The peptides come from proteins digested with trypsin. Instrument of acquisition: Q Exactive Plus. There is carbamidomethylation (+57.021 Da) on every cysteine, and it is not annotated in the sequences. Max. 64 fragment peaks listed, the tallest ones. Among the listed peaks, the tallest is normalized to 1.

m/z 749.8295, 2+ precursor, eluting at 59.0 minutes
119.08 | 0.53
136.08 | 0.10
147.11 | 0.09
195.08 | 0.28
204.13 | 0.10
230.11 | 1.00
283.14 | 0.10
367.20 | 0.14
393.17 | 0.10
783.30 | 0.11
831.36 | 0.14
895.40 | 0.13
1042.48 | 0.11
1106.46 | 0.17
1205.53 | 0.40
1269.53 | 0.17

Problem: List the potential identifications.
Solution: TQYFQSM(+15.99)TEYGK
Certainty: near certain, 99%

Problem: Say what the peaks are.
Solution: 230.11 is b(2); 1269.53 is y(10); 1106.46 is y(9); 831.36 is y(7); 367.20 is y(3); 1042.48 is y(9)-CH4SO; 393.17 is b(3); 204.13 is y(2); 136.08 is immonium Y; 147.11 is y(1)

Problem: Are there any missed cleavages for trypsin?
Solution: None were missed.

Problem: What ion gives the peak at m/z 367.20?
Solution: That's y(3) at m/z 367.20, in other words the last 3 residues (YGK), charge 1+.

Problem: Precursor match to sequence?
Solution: Calculated m/z 749.8296 implies an error of -0.1 ppm.

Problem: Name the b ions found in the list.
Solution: b2 and b3.